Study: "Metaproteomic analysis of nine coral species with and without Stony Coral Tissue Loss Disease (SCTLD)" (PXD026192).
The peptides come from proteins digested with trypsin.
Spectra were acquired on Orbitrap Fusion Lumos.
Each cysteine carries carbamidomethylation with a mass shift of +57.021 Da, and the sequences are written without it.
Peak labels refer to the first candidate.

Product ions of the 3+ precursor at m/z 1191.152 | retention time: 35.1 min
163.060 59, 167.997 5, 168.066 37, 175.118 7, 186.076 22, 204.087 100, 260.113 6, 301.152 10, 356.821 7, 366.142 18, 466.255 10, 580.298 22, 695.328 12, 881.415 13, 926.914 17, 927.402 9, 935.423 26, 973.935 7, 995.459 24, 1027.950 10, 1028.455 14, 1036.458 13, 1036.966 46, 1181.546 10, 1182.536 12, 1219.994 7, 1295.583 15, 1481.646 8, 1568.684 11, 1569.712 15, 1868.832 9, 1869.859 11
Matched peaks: 204.087 (HexNAc oxonium), 168.066 (HexNAc-2H2O oxonium), 995.459 (y9), 186.076 (HexNAc-H2O oxonium), 580.298 (y5), 366.142 (HexHexNAc oxonium), 1295.583 (y11), 1036.458 (Y1++), 881.415 (y8), 695.328 (y6), 1568.684 (y13), 1181.546 (y10), 301.152 (b3), 466.255 (y4), 1868.832 (Y0), 1481.646 (y12), 175.118 (y1)
Suggested sequence: SN[Glycan:HexNAc2Hex8]VSWNWNSVDNGPHR
Match probability: 90%
Other candidates: n/a
Modified residues: an N-glycan of composition HexNAc2Hex8 on N2
Chemical formula: C144H219N29O76
Theoretical neutral mass: 3570.4163 Da
Explained intensity: 57%
Bond coverage: 10 of 15
Order not fixed by the main ion series: S1-V3, S9-V10, G13-H15